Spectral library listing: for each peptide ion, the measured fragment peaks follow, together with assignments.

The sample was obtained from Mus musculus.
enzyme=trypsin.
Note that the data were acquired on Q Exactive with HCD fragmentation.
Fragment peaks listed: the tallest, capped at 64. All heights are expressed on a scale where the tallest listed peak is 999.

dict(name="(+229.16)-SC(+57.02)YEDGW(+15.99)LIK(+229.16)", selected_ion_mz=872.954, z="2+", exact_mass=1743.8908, peak_mz=[230.1706,376.2761,884.3669,489.3603,861.5385,941.3879,188.1602,317.2025,175.1195,477.2334,110.0718,289.2072,136.0760,786.5098,612.3015,120.0814,769.3401,496.2750,449.2392,602.4459,1143.4618,176.1600,186.1532,173.1500,723.3975,248.1810,476.2587,741.3440,1256.5402,595.3431,640.2968,863.9467,442.2476,175.1566,1589.7854,367.2303,722.3846,400.2764,343.2548,463.3089,505.3195,620.3752,362.2021,115.0872,102.0556,315.2592,175.0870,124.0875,1060.5811,393.2340,619.8730,226.1185,201.0872,976.5673,263.0703,100.0973,1588.7737,522.3047,230.1587,209.1284,101.0715,331.2180,287.1920,352.1637], ab=[999,559,373,160,142,132,125,120,117,114,104,103,102,98,87,87,85,83,69,67,67,63,62,61,61,52,52,51,50,50,48,48,48,47,42,42,42,41,41,40,39,37,35,24,24,22,22,22,22,21,21,20,20,20,19,19,19,19,18,18,18,18,18,18], ann=["cleaved tag","y1","b5","y2","y5","b6","","b1","","b2","","a1","Y immonium","y4-18","a3","","b4","","a2","y3","b7","","","","","","","a4","b8","","b3","p-18^2","","","","","","","","","","","","","E immonium","","","","","","","","","y6","","","","","","","","","",""])
Match confidence: probable